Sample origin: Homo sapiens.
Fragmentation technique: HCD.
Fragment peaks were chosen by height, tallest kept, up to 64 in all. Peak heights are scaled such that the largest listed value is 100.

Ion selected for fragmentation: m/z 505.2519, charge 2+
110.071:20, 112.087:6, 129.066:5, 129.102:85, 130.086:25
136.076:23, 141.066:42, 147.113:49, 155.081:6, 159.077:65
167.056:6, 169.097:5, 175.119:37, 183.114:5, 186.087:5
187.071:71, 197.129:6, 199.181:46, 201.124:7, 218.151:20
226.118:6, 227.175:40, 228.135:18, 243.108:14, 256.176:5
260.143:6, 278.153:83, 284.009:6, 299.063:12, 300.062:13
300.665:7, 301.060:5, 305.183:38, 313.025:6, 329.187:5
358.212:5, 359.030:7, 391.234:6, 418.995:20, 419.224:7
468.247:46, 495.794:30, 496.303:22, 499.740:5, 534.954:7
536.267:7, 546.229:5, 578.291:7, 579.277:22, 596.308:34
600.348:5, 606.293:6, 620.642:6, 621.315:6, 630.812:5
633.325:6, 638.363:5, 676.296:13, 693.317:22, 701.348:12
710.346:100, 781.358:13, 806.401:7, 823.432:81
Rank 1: GELNQYSAK
P(correct): 99%
Mods: none; Error: +1.6 ppm; From protein: Eukaryotic translation initiation factor 3 subunit I (EIF3I, Q13347); Location: 168-176
Peak identities: y6 (710.346) | y1-H2O (129.102) | y7 (823.432) | b2 (187.071) | a2 (159.077) | y1 (147.113) | y4 (468.247) | y3 (305.183) | y5 (596.308) | y1-NH3 (130.086) | immonium Y (136.076) | y6-NH3 (693.317) | y5-NH3 (579.277) | y2 (218.151) | int(LN) (228.135) | int(NQ) (243.108) | y5-H2O (578.291) | y7-NH3 (806.401) | y2-NH3 (201.124)